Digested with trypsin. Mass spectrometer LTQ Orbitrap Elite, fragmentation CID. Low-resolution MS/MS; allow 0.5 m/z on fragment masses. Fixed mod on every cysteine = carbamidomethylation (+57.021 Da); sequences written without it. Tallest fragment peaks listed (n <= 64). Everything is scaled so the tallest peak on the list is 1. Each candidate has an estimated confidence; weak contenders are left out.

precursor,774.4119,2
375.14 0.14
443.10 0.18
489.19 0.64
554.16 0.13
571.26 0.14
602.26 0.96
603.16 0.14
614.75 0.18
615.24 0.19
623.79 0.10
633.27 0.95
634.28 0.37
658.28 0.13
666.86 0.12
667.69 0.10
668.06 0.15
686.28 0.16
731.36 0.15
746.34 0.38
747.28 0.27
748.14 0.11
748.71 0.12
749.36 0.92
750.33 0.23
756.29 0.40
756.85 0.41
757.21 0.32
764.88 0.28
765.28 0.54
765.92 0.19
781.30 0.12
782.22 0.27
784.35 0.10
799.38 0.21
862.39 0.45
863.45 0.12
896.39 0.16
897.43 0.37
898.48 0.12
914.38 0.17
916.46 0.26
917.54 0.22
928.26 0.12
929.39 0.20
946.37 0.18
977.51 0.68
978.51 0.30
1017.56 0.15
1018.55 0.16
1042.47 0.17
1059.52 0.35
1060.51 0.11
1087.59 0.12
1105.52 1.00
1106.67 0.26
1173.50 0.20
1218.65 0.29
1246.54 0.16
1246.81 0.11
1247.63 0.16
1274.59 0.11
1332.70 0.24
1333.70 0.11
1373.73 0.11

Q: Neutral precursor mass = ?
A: Evaluating 2 × (m/z − 1.00728) gives 1546.809 Da.

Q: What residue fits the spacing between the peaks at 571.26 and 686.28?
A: gap=115.02; residue=aspartate (D); residue mass=115.03

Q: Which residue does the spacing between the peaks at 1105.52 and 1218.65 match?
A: The step is 113.13; leucine or isoleucine (L/I) has residue mass 113.08 and matches it.

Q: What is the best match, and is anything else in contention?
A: SQNLQDLFLNTVR [very strong, 99%]

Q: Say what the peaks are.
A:
mz,ion
375.14,y3
489.19,y4
602.26,y5
749.36,y6
862.39,y7
977.51,y8
1105.52,y9
1218.65,y10
1332.70,y11
666.86,y11²⁺
443.10,b4
571.26,b5
686.28,b6
799.38,b7
946.37,b8
1059.52,b9
1173.50,b10
1274.59,b11
1373.73,b12
554.16,b5-NH3
781.30,b7-H2O
782.22,b7-NH3
929.39,b8-NH3
1042.47,b9-NH3
1246.54,a11
731.36,y6-H2O or y12²⁺
765.28,parent-H2O²⁺
603.16,y5 M+1
750.33,y6 M+1
863.45,y7 M+1
978.51,y8 M+1
1060.51,b9 M+1
1106.67,y9 M+1
1333.70,y11 M+1

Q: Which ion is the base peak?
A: m/z 1105.52 represents y9, namely the last 9 residues (QDLFLNTVR), charge 1+.

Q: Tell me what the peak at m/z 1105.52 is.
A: Identity of m/z 1105.52: y9 - the last 9 residues (QDLFLNTVR), charge 1+.

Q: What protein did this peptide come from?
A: RNA-binding protein Hfq (hfq, B5ZND2, Rhizobium leguminosarum), residues 5 to 17.

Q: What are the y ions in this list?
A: y3, y4, y5, y6, y7, y8, y9, y10 and y11.